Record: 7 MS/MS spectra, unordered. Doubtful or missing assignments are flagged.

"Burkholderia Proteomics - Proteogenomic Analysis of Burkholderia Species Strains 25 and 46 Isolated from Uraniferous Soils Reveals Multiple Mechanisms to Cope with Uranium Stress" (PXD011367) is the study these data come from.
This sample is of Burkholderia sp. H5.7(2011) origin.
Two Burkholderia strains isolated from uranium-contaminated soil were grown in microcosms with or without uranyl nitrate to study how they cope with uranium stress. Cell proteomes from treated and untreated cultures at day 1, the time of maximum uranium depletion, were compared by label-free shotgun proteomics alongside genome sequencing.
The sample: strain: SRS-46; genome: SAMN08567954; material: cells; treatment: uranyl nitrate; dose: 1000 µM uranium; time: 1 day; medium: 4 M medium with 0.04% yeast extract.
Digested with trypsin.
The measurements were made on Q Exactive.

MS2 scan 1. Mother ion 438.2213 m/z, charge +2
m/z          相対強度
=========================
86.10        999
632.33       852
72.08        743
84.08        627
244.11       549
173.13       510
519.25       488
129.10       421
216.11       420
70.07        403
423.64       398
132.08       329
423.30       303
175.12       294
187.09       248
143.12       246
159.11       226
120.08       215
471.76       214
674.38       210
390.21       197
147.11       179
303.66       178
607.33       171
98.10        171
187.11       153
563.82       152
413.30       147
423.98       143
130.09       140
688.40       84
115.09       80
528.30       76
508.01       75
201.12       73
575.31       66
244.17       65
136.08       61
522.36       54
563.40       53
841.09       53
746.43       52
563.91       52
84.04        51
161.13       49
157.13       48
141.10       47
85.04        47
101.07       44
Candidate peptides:
  GWLETNR, favoured
Labelled peaks: y1 at 175.12 | y3 at 390.21 | y4 at 519.25 | y5 at 632.33 | b2 at 244.11 | a2 at 216.11 | immonium E-H2O at 84.04 | immonium L/I at 86.10

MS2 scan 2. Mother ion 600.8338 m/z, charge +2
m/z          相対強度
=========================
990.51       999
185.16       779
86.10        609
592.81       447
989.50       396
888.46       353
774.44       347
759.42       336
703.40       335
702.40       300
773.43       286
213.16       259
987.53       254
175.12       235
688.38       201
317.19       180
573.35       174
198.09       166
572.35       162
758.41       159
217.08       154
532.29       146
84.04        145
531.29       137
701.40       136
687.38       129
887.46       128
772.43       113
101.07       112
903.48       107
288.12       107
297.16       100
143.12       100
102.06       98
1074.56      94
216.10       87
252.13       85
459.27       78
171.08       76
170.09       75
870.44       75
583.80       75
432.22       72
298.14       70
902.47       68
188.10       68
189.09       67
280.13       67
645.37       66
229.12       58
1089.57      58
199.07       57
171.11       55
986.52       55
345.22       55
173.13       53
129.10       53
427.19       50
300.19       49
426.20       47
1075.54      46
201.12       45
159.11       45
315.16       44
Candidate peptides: unknown

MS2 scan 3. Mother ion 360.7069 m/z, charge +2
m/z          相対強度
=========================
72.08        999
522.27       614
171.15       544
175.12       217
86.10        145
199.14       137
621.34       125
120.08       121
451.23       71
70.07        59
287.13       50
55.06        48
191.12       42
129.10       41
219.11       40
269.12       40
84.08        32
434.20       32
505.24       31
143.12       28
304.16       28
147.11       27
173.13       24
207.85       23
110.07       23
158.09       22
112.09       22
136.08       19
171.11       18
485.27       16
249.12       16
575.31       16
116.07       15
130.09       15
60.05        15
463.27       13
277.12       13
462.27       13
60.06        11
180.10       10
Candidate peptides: not identified

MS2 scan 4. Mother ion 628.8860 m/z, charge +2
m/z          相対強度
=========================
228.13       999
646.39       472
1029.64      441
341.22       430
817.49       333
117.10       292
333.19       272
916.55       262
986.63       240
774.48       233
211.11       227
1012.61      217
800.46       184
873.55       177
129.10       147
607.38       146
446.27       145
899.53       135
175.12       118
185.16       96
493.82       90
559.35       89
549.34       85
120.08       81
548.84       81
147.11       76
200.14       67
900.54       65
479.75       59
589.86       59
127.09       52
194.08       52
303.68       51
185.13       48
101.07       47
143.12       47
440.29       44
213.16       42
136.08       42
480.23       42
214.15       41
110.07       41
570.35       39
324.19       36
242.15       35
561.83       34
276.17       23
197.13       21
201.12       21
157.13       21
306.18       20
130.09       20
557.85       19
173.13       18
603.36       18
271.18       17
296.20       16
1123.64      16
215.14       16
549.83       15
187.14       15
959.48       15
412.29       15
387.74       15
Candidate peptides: unidentified

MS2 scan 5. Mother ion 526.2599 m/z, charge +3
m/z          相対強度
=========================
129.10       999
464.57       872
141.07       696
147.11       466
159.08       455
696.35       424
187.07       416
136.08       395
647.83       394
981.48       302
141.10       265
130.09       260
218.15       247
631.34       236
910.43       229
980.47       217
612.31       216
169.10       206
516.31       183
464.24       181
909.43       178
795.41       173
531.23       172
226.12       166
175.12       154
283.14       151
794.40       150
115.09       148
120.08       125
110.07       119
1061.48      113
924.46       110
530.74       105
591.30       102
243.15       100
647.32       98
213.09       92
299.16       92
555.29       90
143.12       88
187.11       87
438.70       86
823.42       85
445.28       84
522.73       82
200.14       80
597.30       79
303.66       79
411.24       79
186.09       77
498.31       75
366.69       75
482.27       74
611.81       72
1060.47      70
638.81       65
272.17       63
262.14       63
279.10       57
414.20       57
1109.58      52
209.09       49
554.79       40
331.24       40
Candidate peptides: no peptide assigned

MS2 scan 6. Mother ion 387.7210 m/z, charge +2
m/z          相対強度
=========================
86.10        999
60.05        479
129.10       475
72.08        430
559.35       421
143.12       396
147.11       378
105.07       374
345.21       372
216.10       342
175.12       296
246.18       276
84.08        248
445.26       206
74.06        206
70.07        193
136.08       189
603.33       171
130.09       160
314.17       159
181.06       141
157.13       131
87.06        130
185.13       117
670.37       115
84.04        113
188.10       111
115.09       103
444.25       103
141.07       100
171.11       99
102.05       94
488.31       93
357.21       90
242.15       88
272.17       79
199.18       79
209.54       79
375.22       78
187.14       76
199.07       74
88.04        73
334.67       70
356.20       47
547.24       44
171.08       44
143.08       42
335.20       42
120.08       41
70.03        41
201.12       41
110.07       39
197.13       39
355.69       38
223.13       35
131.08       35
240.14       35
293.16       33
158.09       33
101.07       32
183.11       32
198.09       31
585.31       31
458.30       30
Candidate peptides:
  SQAIEVK, probable
Explained intensity: 56%
Labelled peaks: y1 at 147.11 | y2 at 246.18 | y3 at 375.22 | y4 at 488.31 | y5 at 559.35 | b2 at 216.10 | y1-H2O at 129.10 | y1-NH3 at 130.09 | y3-H2O at 357.21 | y6-NH3 at 670.37 | y6-H2O++ at 335.20 | b2-H2O at 198.09 | b2-NH3 at 199.07 | a1 at 60.05 | a2 at 188.10 | int. AI-CO at 157.13 | int. AI at 185.13 | int. AIE at 314.17 | immonium V at 72.08 | immonium E-H2O at 84.04 | immonium K-NH3 at 84.08 | immonium L/I at 86.10 | immonium Q at 101.07 | immonium E at 102.05

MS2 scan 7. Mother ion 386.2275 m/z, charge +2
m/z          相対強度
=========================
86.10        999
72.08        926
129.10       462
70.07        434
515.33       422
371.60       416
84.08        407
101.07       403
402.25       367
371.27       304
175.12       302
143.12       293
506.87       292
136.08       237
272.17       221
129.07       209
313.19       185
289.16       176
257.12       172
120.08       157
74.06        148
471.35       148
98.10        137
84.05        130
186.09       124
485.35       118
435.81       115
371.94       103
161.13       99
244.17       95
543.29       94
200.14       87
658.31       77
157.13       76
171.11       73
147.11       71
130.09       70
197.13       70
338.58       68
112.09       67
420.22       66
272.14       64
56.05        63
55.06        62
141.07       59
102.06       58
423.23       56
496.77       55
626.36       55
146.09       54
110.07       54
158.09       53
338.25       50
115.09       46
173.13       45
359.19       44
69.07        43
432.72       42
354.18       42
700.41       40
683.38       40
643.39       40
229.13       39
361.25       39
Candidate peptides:
  AGQIINR, probable
Explained intensity: 34%
Labelled peaks: y1 at 175.12 | y2 at 289.16 | y3 at 402.25 | y4 at 515.33 | y5 at 643.39 | y6 at 700.41 | b2 at 129.07 | b3 at 257.12 | y1-NH3 at 158.09 | y2-NH3 at 272.14 | y5-NH3 at 626.36 | y6-NH3 at 683.38 | a2 at 101.07 | a3 at 229.13 | immonium Q-NH3 at 84.05 | immonium L/I at 86.10 | immonium R-NH3 at 112.09